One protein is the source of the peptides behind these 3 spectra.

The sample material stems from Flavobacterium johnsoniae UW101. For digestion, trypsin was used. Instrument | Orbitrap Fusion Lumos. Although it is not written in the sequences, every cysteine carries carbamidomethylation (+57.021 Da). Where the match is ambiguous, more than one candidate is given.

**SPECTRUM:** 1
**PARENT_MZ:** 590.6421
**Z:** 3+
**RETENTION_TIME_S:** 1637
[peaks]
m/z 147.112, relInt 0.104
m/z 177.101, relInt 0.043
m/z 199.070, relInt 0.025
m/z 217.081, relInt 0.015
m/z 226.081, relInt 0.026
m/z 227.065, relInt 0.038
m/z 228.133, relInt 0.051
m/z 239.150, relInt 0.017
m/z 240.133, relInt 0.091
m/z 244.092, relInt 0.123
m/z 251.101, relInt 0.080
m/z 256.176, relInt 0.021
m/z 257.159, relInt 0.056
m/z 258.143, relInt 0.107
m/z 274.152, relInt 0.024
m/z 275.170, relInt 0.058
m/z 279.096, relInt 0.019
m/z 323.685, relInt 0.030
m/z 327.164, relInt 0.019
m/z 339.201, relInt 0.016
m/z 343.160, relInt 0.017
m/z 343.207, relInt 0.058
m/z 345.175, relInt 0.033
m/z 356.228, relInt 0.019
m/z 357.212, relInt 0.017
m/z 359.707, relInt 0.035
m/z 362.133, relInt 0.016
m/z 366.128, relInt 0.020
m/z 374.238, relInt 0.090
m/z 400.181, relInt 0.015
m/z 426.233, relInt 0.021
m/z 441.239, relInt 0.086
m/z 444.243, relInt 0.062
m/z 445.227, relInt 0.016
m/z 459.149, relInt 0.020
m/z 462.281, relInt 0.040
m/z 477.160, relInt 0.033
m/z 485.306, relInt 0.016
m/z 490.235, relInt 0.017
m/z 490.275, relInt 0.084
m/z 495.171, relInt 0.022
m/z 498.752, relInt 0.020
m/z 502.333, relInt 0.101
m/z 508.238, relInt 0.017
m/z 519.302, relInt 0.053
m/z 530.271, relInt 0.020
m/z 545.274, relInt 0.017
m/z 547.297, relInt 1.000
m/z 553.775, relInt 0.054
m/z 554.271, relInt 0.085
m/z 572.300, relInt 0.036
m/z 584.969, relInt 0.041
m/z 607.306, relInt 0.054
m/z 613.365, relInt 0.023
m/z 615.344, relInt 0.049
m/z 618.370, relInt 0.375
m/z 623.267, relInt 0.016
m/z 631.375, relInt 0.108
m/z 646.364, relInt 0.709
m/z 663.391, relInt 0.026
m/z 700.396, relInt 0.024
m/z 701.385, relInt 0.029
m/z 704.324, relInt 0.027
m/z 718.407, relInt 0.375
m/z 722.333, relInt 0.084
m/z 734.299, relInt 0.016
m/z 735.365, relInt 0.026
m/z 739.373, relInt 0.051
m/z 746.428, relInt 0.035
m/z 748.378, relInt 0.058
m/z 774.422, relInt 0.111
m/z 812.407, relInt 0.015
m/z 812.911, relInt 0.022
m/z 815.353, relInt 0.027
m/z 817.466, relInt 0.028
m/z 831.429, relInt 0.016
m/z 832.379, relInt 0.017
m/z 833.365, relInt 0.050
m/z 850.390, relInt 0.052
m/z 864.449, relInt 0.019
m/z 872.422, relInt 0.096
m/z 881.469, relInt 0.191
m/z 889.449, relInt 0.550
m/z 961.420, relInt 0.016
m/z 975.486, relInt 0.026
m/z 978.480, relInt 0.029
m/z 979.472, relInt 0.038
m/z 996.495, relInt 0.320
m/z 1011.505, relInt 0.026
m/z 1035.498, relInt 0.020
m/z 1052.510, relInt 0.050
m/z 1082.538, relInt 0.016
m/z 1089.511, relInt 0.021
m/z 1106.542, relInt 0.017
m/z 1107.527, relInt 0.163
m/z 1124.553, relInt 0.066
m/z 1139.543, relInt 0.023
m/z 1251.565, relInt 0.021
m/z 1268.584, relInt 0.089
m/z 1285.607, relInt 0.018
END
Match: RVSFGVQDYSEKVQK [very strong]
Annotated peaks: 547.297: b5 | 646.364: b6 | 889.449: b8 | 618.370: a6 | 718.407: y6 | 996.495: y8 | 881.469: y7 | 1107.527: y9-17 | 244.092: int. QD | 774.422: b7 | 631.375: y5 | 258.143: y2-17 | 147.112: y1 | 502.333: y4 | 872.422: b8-17 | 374.238: y3 | 1268.584: b11 | 441.239: y7^2+ | 554.271: y9-17^2+ | 490.275: b4 | 251.101: int. YS | 1124.553: y9 | 444.243: int. SEKV | 275.170: y2 | 748.378: b13^2+ | 343.207: b3 | 257.159: y2-18 | 553.775: y9-18^2+ | 519.302: a5 | 739.373: b13-18^2+ | 228.133: int. VQ | 1052.510: b9 | 584.969: prec-17^3+ | 462.281: a4 | 979.472: y8-17 | 746.428: a7 | 359.707: y6^2+ | 345.175: int. SEK | 323.685: b6^2+ | 701.385: y6-17 | 978.480: y8-18 | 199.070: int. SE-18 | 274.152: b5^2+ | 700.396: y6-18 | 1139.543: b10 | 613.365: y5-18 | 812.911: b14^2+ M+1 | 495.171: int. DYSE | 1251.565: b11-17 | 256.176: b2 | 498.752: y8^2+ | 366.128: int. DYS | 530.271: b5-17 | 279.096: int. DY | 327.164: int. SEK-18 | 356.228: y3-18 | 864.449: y7-17 | 357.212: y3-17 | 1106.542: y9-18 | 490.235: y8-17^2+ | 239.150: b2-17 | 343.160: int. VQD | 508.238: int. YSEK | 445.227: b8^2+ | 485.306: y4-17 | 812.407: b14^2+ | 400.181: int. GVQD | 217.081: int. SE

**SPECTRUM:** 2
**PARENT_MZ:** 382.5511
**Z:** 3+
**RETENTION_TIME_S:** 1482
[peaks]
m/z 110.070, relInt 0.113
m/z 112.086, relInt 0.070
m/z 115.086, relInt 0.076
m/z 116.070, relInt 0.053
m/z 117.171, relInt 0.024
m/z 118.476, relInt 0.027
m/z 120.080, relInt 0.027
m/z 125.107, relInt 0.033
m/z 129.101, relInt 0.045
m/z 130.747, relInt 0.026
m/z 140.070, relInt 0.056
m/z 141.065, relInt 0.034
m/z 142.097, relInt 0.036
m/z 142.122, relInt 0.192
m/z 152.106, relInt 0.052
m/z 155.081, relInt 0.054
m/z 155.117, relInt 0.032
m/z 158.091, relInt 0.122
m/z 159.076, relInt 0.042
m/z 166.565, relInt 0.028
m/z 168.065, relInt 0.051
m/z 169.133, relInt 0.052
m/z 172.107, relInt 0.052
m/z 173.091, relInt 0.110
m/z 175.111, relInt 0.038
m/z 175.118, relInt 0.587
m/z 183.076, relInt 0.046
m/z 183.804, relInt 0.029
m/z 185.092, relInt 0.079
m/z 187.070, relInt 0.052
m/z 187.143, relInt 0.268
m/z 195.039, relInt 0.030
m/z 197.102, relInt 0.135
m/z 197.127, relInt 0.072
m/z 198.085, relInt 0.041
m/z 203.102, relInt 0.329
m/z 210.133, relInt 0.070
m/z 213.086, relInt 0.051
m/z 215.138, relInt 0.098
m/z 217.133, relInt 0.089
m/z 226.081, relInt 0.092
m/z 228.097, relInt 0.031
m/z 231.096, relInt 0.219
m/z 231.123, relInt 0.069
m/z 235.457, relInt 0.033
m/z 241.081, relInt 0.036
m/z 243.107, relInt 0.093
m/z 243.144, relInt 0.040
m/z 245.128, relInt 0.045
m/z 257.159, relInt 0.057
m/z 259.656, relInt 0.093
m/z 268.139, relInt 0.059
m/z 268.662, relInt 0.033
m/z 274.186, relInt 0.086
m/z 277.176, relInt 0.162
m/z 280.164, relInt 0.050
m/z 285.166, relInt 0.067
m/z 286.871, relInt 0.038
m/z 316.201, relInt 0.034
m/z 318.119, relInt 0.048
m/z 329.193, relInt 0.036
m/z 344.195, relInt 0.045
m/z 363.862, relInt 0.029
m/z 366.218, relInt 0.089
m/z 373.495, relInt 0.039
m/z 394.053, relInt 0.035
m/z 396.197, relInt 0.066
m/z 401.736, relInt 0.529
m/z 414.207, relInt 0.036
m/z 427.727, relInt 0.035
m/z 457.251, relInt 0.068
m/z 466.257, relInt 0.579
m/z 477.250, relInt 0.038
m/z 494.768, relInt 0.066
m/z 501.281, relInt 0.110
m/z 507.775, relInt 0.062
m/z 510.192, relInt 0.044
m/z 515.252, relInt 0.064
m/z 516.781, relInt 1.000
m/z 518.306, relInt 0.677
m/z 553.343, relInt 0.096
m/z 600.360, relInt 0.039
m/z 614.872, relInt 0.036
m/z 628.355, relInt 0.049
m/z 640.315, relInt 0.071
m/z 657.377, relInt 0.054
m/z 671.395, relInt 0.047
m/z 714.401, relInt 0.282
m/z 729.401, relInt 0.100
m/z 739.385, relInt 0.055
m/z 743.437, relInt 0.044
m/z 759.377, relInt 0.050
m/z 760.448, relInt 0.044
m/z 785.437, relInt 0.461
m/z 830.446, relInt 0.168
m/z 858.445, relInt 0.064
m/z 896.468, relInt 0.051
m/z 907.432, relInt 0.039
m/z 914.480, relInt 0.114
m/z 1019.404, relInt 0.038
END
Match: ITEAGRPFVR [very strong]
Annotated peaks: 516.781: y9^2+ | 518.306: y4 | 175.118: y1 | 466.257: y8^2+ | 401.736: y7^2+ | 785.437: y7-17 | 203.102: int. TE-28 | 714.401: y6-17 | 187.143: a2 | 231.096: int. TE | 158.091: y1-17 | 914.480: y8-17 | 501.281: y4-17 | 215.138: b2 | 259.656: y4^2+ | 366.218: y6^2+ | 217.133: int. PF-28 | 274.186: y2 | 197.127: b2-18 | 112.086: imm(R-17) | 457.251: y8-18^2+ | 285.166: int. AGR | 507.775: y9-18^2+ | 257.159: y2-17 | 657.377: y5-17 | 213.086: int. TE-18 | 245.128: int. PF | 344.195: int. PFV | 414.207: int. EAGR | 329.193: y5-17^2+ | 427.727: b8-18^2+ | 120.080: imm(F)

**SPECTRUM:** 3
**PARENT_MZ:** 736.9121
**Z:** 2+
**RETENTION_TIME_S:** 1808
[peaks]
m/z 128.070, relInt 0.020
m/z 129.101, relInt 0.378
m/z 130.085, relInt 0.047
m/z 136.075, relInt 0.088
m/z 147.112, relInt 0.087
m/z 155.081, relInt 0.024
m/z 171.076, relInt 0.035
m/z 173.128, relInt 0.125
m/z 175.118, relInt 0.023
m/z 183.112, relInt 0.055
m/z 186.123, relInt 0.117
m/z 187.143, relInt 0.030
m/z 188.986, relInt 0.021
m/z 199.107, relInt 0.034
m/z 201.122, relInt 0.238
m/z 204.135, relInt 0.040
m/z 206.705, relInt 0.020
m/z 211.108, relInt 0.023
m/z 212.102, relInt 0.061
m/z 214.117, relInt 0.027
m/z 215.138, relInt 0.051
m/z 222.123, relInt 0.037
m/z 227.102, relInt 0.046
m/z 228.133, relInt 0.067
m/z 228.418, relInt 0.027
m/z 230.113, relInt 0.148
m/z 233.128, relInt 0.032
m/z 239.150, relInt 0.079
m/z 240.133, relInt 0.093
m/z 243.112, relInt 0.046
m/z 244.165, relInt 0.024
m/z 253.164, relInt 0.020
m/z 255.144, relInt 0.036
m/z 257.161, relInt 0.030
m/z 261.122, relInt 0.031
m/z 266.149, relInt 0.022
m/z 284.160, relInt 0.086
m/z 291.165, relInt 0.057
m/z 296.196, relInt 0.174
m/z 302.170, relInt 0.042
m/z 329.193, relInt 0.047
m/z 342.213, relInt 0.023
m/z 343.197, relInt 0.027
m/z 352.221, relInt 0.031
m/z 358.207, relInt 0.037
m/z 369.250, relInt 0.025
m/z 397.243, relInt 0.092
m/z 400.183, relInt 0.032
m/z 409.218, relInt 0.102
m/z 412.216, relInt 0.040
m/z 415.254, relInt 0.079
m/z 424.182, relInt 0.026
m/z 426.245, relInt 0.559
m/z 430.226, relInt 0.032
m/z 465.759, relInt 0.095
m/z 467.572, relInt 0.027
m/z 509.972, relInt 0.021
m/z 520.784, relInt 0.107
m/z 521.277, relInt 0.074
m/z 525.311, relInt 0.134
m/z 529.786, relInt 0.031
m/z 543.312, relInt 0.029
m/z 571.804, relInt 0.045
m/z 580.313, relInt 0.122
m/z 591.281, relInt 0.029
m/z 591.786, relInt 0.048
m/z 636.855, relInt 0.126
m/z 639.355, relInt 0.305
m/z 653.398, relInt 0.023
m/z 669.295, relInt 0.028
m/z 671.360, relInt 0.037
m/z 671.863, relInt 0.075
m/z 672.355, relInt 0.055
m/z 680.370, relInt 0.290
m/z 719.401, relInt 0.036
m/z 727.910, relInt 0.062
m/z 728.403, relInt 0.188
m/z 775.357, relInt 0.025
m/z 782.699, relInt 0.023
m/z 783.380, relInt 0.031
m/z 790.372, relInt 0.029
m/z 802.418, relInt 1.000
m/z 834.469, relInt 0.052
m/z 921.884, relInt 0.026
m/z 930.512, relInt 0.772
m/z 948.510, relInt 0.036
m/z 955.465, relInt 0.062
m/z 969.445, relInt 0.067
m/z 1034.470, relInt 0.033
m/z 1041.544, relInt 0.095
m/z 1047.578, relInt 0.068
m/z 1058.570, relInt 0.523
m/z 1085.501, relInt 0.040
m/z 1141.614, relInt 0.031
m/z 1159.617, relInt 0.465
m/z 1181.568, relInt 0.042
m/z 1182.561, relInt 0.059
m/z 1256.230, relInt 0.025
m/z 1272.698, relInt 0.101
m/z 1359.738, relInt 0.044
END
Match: ISLTQKYNVPGPR [very strong]
Annotated peaks: 802.418: y7 | 930.512: y8 | 426.245: y4 | 1058.570: y9 | 1159.617: y10 | 639.355: y6 | 680.370: y12^2+ | 201.122: b2 | 728.403: prec-17^2+ | 296.196: b3-18 | 230.113: int. TQ | 525.311: y5 | 636.855: y11^2+ | 173.128: a2 | 580.313: y10^2+ | 186.123: int. NV-28 | 409.218: y4-17 | 1272.698: y11 | 465.759: y8^2+ | 1041.544: y9-17 | 397.243: b4-18 | 136.075: imm(Y) | 284.160: int. SLT-18 | 415.254: b4 | 671.863: y12-17^2+ | 521.277: y9-17^2+ | 1047.578: b9 | 727.910: prec-18^2+ | 212.102: int. TQ-18 | 183.112: b2-18 | 834.469: b7 | 215.138: int. LT | 329.193: y3 | 571.804: y10-17^2+ | 1359.738: y12 | 302.170: int. SLT | 671.360: y12-18^2+ | 358.207: int. TQK | 255.144: y2-17 | 948.510: b8 | 430.226: int. SLTQ | 529.786: y9^2+ | 1141.614: y10-18 | 187.143: int. LT-28 | 257.161: int. QK | 543.312: b5 | 343.197: int. LTQ | 214.117: int. NV | 155.081: int. PG | 653.398: b6-18 | 175.118: y1

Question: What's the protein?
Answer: Coproporphyrinogen-III oxidase (Fjoh_2542, A5FGU6).

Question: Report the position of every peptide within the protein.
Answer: ISLTQKYNVPGPR (3-15), RVSFGVQDYSEKVQK (166-180), ITEAGRPFVR (421-430).

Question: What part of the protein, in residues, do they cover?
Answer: Coverage by residue: 38 of 454 (8%).